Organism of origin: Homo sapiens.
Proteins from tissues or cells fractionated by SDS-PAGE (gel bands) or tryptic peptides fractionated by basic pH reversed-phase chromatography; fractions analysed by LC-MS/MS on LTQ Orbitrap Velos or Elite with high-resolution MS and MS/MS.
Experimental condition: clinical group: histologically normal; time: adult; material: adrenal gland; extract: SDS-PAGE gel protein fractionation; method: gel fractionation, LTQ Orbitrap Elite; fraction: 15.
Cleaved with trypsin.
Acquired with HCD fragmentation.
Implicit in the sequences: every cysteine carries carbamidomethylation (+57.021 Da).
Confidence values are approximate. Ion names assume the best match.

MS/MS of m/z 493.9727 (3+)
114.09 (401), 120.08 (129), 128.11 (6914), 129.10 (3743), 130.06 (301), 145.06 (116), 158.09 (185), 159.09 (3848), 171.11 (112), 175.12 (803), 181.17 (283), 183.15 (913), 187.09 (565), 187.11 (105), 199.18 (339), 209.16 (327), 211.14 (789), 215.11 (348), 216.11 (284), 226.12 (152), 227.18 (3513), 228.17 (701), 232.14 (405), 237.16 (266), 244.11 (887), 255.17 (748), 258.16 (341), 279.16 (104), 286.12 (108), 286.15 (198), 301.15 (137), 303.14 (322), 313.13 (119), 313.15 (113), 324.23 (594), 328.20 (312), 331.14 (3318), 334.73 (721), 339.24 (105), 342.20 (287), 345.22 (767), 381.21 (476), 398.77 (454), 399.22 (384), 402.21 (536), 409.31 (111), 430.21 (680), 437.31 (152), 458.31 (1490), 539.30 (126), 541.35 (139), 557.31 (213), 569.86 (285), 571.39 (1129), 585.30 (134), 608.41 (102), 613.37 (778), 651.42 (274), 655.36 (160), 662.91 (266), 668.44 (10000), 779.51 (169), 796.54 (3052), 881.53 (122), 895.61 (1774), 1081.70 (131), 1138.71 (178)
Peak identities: 128.11 -> a1; 145.06 -> internal-SG; 158.09 -> y1-NH3; 159.09 -> immonium W; 171.11 -> internal-IG; 175.12 -> y1; 183.15 -> internal-PI-CO; 187.11 -> internal-VS; 211.14 -> internal-PI; 215.11 -> y2-NH3; 216.11 -> internal-GW-CO; 227.18 -> a2; 228.17 -> internal-VK; 232.14 -> y2; 237.16 -> b2-H2O; 244.11 -> internal-GW; 255.17 -> b2; 258.16 -> internal-WV-CO; 286.15 -> internal-WV; 313.13 -> internal-SGW-H2O; 324.23 -> internal-PII; 328.20 -> y3-NH3; 331.14 -> internal-SGW; 334.73 -> y6 2+; 339.24 -> internal-KPI; 342.20 -> b3; 345.22 -> y3; 381.21 -> b4-H2O; 398.77 -> y7 2+; 399.22 -> b4; 430.21 -> internal-VSGW; 437.31 -> internal-PIII; 458.31 -> y4; 541.35 -> y9 2+; 557.31 -> a5; 569.86 -> y10 2+; 571.39 -> y5; 585.30 -> b5; 613.37 -> y11 2+; 651.42 -> y6-NH3; 662.91 -> y12 2+; 668.44 -> y6; 779.51 -> y7-NH3; 796.54 -> y7; 895.61 -> y8; 1081.70 -> y9; 1138.71 -> y10
Leading candidate: (+42.01)-LVSGWVKPIIIGR, 99%
PTMs: acetylation on the N-terminus
Elemental formula: C71H118N18O16
Monoisotopic mass: 1478.8973 Da
Mass error: -0.7 ppm
Backbone bonds with an ion: 12 of 12
Taxon: Homo sapiens